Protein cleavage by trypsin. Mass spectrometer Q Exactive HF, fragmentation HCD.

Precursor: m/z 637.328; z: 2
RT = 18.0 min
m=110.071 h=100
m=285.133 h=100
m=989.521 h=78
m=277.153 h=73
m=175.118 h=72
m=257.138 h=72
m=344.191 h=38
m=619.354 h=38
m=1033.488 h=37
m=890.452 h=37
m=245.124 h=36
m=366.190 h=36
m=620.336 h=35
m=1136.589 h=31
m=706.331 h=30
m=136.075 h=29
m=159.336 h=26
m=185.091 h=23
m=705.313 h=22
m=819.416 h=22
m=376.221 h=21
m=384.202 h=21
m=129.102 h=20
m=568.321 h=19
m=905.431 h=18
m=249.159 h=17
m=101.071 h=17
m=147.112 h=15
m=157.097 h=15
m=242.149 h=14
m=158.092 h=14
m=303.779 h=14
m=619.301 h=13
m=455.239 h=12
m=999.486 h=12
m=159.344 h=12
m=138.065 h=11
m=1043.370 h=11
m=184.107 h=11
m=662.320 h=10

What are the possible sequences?
HFVALSTNEQK
Estimated confidence: secure

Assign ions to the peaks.
mz,ion
147.112,y1
619.301,y5
706.331,y6
819.416,y7
890.452,y8
989.521,y9
1136.589,y10
285.133,b2
384.202,b3
455.239,b4
568.321,b5
999.486,b9
129.102,y1-H2O
366.190,b3-H2O
257.138,a2
101.071,imm. Q
110.071,imm. H

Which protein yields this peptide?
Glucose-6-phosphate isomerase (LOC116289815, A0A6P8HIW4, Actinia tenebrosa), residues 254 to 264.

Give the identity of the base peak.
The peak at m/z 110.071 comes from imm. H, that is, the immonium ion of histidine.